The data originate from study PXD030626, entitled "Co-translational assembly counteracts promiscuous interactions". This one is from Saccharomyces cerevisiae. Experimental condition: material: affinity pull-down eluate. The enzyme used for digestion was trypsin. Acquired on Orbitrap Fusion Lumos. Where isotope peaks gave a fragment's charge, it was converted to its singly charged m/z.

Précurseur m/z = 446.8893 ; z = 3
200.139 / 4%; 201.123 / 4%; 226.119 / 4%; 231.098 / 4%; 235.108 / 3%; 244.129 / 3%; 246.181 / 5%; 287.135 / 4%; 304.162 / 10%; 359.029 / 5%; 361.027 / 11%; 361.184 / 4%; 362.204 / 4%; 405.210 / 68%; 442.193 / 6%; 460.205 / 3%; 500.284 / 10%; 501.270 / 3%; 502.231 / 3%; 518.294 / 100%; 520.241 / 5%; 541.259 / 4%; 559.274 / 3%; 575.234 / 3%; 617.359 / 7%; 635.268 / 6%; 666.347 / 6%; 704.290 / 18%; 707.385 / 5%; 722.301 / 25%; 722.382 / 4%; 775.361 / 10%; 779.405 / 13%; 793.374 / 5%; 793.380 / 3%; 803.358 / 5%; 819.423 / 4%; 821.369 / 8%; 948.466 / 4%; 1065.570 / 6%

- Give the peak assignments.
  m/z 231.10: int(TE)
m/z 235.11: a2+
m/z 244.13: int(DK)
m/z 287.14: y2-NH3+
m/z 304.16: y2+
m/z 405.21: y3+
m/z 460.21: int(KEN(deam)S)
m/z 500.28: y4-H2O+
m/z 501.27: y4-NH3+
m/z 502.23: b4-H2O+
m/z 518.29: y4+
m/z 520.24: b4+
m/z 617.36: y5+
m/z 635.27: b5+
m/z 704.29: b6-H2O+
m/z 722.30: b6+
m/z 793.37: a7+
m/z 803.36: b7-H2O+
m/z 819.42: y7+
m/z 821.37: b7+
m/z 948.47: y8+

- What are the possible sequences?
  {"FDKEN(deam)SVLTER": "99%"}

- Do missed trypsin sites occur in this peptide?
  1 missed, following K3.

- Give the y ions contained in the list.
  y2, y3, y4, y5, y7 and y8.

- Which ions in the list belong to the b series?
  b4, b5, b6 and b7.